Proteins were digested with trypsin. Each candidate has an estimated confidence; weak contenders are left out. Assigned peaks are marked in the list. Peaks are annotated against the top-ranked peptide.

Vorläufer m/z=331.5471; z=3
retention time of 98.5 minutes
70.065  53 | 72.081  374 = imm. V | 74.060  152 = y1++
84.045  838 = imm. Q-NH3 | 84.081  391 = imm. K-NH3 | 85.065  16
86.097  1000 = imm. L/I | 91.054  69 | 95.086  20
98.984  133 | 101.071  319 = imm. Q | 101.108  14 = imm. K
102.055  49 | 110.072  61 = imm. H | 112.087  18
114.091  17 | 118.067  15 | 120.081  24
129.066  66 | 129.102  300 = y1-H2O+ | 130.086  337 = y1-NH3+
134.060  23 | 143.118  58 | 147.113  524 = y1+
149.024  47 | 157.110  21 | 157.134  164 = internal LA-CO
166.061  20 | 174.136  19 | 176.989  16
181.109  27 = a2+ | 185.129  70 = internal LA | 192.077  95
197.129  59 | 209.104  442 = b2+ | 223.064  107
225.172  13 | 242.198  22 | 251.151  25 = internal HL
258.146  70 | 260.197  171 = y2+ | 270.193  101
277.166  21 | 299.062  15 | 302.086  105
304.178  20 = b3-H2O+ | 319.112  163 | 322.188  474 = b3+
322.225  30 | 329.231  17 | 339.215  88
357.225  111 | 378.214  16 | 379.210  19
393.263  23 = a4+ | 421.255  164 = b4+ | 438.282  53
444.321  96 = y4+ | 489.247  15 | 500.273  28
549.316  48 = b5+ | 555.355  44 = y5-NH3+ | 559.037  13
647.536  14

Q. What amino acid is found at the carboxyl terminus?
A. K = lysine.

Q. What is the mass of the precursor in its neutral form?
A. M = (m/z − 1.00728) × 3 = 991.619 Da.

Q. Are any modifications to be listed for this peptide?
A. No, nothing to report.

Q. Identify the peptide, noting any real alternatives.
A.
1. AHLVQLALK (high)